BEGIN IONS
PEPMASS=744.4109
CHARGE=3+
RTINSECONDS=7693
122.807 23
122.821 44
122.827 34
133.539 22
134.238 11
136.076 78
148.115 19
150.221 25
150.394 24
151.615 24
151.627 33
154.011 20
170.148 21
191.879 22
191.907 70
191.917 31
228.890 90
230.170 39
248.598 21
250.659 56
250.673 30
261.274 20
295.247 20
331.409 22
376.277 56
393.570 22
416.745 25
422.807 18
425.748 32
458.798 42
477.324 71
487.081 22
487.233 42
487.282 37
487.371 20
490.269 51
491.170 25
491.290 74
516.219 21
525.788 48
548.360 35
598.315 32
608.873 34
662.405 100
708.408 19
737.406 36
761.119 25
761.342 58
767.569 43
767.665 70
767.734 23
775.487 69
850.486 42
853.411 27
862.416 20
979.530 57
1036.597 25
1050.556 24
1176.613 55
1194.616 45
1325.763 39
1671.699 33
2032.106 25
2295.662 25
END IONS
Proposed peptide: (+229.16)-VYSGTLEAGSYVLNATK(+229.16)
Conf.: 90%
Intensity explained: 32%; Bond coverage: 10 of 16; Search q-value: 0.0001; Protein match: Elongation factor G (fusA, A0AAX0JZ08); Residues: 332-348; Stretches of unproven order: V1-T5, G9-S10, Y11-V12
Identified fragments:
136.076 immonium Y
230.170 tag ion
376.277 y1
477.324 y2
490.269 int YVLN
548.360 y3
662.405 y4
737.406 b5
775.487 y5
850.486 b6
979.530 b7
1050.556 b8
1176.613 b10-H2O
1194.616 b10

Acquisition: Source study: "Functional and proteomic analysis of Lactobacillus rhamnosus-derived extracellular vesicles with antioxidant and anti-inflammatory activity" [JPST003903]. Sample from Lacticaseibacillus rhamnosus. Recorded for this sample: strain: BS-Pro-8 (KCTC 15876BP); material: bacterial vesicles (extracellular vesicles and cell-derived vesicles, pooled); method: TMT 6-plex, nano-LC C18, Orbitrap Exploris 480; tmt channels: extracellular vesicles and cell-derived vesicles. The peptides come from proteins digested with trypsin. Fragmented using HCD.